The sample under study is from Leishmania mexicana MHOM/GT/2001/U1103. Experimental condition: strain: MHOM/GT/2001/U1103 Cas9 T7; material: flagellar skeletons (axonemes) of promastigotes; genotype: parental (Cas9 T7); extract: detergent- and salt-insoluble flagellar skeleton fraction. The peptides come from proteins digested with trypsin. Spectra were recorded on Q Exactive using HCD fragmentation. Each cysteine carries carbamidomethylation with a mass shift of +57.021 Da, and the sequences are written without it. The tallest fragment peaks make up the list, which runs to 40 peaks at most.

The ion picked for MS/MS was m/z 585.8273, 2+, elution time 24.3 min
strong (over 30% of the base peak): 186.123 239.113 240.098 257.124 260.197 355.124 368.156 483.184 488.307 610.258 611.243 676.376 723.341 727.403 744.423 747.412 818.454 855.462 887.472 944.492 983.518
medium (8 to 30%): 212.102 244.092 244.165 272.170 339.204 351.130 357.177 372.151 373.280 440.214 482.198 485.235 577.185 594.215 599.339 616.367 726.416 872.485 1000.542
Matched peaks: 260.197 = y_2 | 373.280 = y_3 | 488.307 = y_4 | 616.367 = y_5 | 744.423 = y_6 | 872.485 = y_7 | 1000.542 = y_8 | 599.339 = y_5-17 | 726.416 = y_6-18 | 727.403 = y_6-17 | 855.462 = y_7-17 | 983.518 = y_8-17 | 357.177 = internal QDI | 372.151 = internal QQD | 485.235 = internal QQDI
Call: AVQQQQDIIK (prob. 0.99)
Chemical formula: C50H87N15O17
Theoretical neutral mass: 1169.6404 Da
Share of listed intensity explained: 32%
Backbone bonds with an ion: 7 of 9
Protein: EIF3-interacting protein-like protein (LMXM_36_0250, E9ASE2)
Measured neutral mass: 1169.640 Da